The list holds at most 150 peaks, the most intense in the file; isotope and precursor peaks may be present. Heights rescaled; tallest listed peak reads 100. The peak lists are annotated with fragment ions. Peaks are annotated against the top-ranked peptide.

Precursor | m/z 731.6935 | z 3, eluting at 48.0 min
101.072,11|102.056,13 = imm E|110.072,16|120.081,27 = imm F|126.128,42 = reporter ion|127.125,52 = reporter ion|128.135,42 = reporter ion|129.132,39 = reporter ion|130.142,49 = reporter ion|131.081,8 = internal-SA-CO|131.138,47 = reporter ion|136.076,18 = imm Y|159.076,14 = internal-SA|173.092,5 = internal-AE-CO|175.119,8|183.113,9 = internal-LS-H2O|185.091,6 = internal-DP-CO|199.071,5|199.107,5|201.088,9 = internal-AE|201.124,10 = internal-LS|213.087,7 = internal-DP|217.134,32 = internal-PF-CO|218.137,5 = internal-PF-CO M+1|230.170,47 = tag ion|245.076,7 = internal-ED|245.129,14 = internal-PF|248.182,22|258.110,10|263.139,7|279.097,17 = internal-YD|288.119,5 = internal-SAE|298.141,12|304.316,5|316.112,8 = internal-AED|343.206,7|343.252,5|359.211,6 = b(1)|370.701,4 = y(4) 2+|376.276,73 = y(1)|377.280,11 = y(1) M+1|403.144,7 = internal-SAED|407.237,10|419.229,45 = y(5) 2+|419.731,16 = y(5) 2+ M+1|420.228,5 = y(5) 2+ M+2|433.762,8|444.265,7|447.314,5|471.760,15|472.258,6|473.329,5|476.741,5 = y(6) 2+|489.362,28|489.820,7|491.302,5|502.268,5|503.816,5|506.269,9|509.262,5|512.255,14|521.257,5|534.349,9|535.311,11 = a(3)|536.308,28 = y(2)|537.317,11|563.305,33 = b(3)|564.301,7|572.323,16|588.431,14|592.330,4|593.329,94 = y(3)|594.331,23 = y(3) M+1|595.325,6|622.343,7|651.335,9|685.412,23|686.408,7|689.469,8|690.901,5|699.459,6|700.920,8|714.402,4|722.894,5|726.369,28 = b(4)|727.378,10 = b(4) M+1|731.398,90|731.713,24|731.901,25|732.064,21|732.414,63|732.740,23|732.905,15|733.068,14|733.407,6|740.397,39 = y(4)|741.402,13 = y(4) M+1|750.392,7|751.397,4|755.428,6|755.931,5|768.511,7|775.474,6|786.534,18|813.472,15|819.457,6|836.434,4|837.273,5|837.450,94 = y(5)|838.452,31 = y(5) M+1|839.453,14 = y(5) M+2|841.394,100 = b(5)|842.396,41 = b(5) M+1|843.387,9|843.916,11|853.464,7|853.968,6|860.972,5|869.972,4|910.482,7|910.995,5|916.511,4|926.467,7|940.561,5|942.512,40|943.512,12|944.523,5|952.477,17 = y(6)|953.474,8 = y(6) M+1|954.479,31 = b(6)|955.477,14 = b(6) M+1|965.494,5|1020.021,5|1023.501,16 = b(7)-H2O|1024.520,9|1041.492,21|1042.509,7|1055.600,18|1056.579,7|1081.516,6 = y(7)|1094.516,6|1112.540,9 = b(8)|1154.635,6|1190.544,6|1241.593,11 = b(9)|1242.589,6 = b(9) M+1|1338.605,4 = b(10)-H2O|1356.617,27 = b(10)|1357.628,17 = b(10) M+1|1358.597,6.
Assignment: (tmt)-EGFYDLSAEDPFGC(cam)K(tmt) [very strong]
Modified residues: a TMT 6/10/11-plex tag on the N-terminus, carbamidomethylation on C14 and a TMT 6/10/11-plex tag on K15 | Molecular formula: C93[13C]8H147N19[15N]2O31S | Theoretical neutral mass: 2192.0502 Da | Cleavages seen: 12 of 14 | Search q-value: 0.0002 | Precursor neutral mass: 2192.059 Da | Residues the ladder does not order: G2-F3, S7-A8

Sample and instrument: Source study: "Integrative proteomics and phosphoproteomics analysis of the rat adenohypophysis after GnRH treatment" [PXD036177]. The sample was sourced from Rattus norvegicus. Digestion enzyme: trypsin. The fragmentation method was HCD, and the measurements were made on Q Exactive HF.